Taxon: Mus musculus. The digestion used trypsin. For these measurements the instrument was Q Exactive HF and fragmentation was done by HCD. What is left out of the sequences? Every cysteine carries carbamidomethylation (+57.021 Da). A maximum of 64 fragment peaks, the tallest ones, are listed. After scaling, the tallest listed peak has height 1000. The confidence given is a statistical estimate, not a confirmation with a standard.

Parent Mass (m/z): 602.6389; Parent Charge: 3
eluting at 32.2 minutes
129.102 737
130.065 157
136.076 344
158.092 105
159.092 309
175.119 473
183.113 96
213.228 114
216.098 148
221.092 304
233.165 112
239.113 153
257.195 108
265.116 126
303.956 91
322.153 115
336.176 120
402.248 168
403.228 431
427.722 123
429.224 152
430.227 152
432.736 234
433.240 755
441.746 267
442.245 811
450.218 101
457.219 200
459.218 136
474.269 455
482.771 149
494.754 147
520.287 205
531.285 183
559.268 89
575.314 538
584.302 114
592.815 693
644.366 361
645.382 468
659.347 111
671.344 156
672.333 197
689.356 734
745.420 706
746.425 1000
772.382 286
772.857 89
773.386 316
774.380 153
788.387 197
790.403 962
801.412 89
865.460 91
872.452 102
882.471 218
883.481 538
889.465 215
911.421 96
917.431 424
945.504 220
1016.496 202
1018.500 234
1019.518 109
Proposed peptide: KKSEWEEVTNTAVER
ID confidence: 99%
Other candidates: none close
Modifications: none | Chemical formula: C77H124N22O28 | Calculated monoisotopic mass: 1804.8955 Da | Mass error: -0.4 ppm | Intensity explained: 44% | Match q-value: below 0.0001 | Source protein: Titin (Ttn, A2ASS6) | Stretches of unproven order: S3-W5, V13-E14
Peaks accounted for: 790.403 -> y(7), 129.102 -> b(2)(2+), 689.356 -> y(6), 575.314 -> y(5), 175.119 -> y(1), 474.269 -> y(4), 403.228 -> y(3), 917.431 -> b(7), 773.386 -> y(7)-NH3, 159.092 -> immonium W, 772.382 -> y(7)-H2O, 1018.500 -> y(9), 889.465 -> y(8), 1016.496 -> b(8), 788.387 -> b(6), 672.333 -> y(6)-NH3, 671.344 -> y(6)-H2O, 216.098 -> TN internal, 459.218 -> b(7)(2+), 336.176 -> y(6)-H2O(2+), 659.347 -> b(5), 257.195 -> b(2), 158.092 -> y(1)-NH3, 872.452 -> y(8)-NH3, 450.218 -> b(7)-H2O(2+), 559.268 -> b(9)(2+)
Probably co-isolated: YGVHTLEINR (2+, m/z 601.32): 221.092 -> b(2), 457.219 -> b(4), 531.285 -> y(4), 644.366 -> y(5), 745.420 -> y(6), 882.471 -> y(7)